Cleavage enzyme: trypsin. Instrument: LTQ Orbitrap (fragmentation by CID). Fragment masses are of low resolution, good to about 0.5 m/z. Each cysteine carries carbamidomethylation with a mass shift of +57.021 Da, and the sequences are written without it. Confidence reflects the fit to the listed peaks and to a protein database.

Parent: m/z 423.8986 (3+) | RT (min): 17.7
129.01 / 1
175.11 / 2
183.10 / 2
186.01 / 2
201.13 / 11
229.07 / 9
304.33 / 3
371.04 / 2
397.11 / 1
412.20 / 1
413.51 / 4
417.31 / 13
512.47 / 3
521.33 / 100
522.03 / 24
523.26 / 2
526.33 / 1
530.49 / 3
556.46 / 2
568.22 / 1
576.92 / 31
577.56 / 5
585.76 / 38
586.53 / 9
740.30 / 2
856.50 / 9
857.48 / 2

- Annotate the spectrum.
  {"521.33": "y9²⁺", "585.76": "y10²⁺", "576.92": "y10-H2O²⁺", "417.31": "y3", "201.13": "a2", "229.07": "b2", "856.50": "y7", "530.49": "y4", "857.48": "y7 13C", "740.30": "b7"}

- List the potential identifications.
  - VEGKPNDLIER (confidence 0.99)

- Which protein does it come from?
  Adenylosuccinate lyase (purB, A0A1F2PH19, Acetobacterium wieringae), residues 408 to 418.

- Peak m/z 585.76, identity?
  Peak at m/z 585.76, assigned y10²⁺: the last 10 residues (EGKPNDLIER), charge 2+.

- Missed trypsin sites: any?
  No missed cleavages.

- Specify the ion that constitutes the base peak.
  The ion y9²⁺ accounts for m/z 521.33: the last 9 residues (GKPNDLIER), charge 2+.